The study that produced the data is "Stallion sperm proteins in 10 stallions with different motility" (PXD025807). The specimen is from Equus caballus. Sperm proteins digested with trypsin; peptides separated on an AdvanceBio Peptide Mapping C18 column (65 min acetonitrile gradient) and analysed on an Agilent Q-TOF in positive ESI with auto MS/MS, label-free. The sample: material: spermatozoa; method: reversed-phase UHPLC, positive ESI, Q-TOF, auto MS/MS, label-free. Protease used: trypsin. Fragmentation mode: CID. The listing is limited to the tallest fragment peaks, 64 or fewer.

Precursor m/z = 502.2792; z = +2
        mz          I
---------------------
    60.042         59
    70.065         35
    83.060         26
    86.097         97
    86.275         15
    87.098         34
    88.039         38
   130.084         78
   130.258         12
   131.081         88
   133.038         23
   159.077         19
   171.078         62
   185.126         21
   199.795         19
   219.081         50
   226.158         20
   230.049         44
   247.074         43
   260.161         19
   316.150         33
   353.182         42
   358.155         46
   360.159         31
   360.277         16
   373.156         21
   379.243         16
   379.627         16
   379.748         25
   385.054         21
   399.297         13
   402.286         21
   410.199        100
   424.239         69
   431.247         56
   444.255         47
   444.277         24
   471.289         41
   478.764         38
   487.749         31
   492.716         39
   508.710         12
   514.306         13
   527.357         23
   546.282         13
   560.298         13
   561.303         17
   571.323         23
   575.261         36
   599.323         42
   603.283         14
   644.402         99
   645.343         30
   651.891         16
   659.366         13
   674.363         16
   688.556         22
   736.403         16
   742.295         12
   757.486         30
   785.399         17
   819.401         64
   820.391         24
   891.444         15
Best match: DMLLEVKR, probability 80%
Neutral mass: 1002.544 Da
Marked peaks: imm L/I = 86.097 | a1 = 88.039 | a2 = 219.081 | b2 = 247.074 | b3 = 360.159 | y6(2+) = 379.243 | y3 = 402.286 | y4-17 = 514.306 | y5 = 644.402 | y6 = 757.486